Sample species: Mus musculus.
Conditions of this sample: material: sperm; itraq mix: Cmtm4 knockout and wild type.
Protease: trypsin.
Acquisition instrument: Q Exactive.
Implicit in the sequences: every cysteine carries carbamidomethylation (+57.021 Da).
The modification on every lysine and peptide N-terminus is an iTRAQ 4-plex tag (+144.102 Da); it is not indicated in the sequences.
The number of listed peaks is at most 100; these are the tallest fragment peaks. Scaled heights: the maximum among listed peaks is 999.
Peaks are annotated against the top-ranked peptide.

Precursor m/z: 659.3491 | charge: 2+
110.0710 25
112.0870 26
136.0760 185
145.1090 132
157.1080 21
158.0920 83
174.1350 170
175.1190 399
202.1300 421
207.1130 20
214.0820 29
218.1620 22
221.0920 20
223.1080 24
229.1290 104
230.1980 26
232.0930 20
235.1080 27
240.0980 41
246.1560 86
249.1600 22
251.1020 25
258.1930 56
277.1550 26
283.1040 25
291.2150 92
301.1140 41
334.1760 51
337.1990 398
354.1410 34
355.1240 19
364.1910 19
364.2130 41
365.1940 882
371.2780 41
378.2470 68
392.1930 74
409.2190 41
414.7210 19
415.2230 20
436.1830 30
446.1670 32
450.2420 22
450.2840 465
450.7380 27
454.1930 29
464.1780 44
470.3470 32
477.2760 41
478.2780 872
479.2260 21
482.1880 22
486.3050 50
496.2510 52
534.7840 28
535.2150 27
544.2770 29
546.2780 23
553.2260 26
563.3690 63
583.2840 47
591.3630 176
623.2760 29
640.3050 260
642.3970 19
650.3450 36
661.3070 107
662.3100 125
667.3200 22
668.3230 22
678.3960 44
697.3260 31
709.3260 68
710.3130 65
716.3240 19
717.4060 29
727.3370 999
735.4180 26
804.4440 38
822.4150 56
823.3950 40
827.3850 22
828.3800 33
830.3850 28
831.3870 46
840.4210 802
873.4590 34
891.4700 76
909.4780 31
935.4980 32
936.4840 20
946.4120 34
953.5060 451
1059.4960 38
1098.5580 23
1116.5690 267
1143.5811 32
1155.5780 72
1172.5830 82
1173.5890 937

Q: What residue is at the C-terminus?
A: Arginine [R].

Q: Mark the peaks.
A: 175.1190 = y1 +R | 246.1560 = y2 +A | 409.2190 = y3 +Y | 496.2510 = y4 +S | 583.2840 = y5 +S | 640.3050 = y6 +G | 727.3370 = y7 +S | 840.4210 = y8 +I | 953.5060 = y9 +L | 1116.5690 = y10 +Y | 202.1300 = b1 +G | 365.1940 = b2 +Y | 478.2780 = b3 +L | 591.3630 = b4 +I | 678.3960 = b5 +S | 735.4180 = b6 +G | 909.4780 = b8 +SS | 1143.5811 = b10 +YA | 157.1080 = y1-H2O | 158.0920 = y1-NH3 | 229.1290 = y2-NH3 | 392.1930 = y3-NH3 | 479.2260 = y4-NH3 | 623.2760 = y6-NH3 | 709.3260 = y7-H2O | 710.3130 = y7-NH3 | 822.4150 = y8-H2O | 823.3950 = y8-NH3 | 935.4980 = y9-H2O | 936.4840 = y9-NH3 | 1098.5580 = y10-H2O | 717.4060 = b6-H2O | 804.4440 = b7-H2O | 891.4700 = b8-H2O | 174.1350 = a1 | 337.1990 = a2 | 450.2840 = a3 | 563.3690 = a4 | 650.3450 = precursor-H2O++ | 207.1130 = int(YA-CO) | 214.0820 = int(SGS-H2O) | 223.1080 = int(SY-CO) | 232.0930 = int(SGS) | 235.1080 = int(YA) | 249.1600 = int(YL-CO) | 251.1020 = int(SY) | 277.1550 = int(YL) | 112.0870 = imm. R-NH3 | 136.0760 = imm. Y | 145.1090 = whole tag

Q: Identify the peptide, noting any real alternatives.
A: GYLISGSSYAR
Chance of being right: 99%

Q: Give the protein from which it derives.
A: Cullin-associated NEDD8-dissociated protein 1 (Cand1, Q6ZQ38), residues 972 to 982.

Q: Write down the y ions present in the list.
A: y1, y2, y3, y4, y5, y6, y7, y8, y9 and y10.